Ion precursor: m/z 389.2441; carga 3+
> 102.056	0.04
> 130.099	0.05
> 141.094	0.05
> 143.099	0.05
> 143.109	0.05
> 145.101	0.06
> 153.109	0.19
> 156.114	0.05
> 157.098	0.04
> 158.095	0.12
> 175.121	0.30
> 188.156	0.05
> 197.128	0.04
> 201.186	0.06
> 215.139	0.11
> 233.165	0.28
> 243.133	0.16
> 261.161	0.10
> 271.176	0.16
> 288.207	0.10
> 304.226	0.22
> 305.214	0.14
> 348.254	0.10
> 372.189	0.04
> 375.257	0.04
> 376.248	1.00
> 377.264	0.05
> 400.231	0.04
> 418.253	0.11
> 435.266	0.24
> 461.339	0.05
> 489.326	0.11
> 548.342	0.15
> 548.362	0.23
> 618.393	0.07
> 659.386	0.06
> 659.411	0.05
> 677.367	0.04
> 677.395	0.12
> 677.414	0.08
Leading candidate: (+304.21)-AIELFIR 98%
Mods: an iTRAQ 8-plex tag on the N-terminus
Molecular formula: C48[13C]7H92N13[15N]O13
Theoretical neutral mass: 1164.7173 Da
Precursor error: -5.9 ppm
Explained intensity: 61%
Backbone bonds with an ion: 6 of 6
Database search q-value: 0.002
Taxon: Felis catus
Precursor neutral mass: 1164.710 Da
Residues the ladder does not order: none
Interpreted peaks: imm(E) (102.056) | y1-NH3 (158.095) | y1 (175.121) | internal IE-CO (215.139) | internal IE (243.133) | y2-NH3 (271.176) | y2 (288.207) | a1 (348.254) | b1 (376.248) | y3-NH3 (418.253) | y3 (435.266) | a2 (461.339) | b2 (489.326) | y4 (548.362) | y5-H2O (659.386) | y5 (677.395)

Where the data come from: The analysed material came from Felis catus. Experimental condition: time: 7 days post-infection. Digestion protease: trypsin. MS instrument: TripleTOF 5600.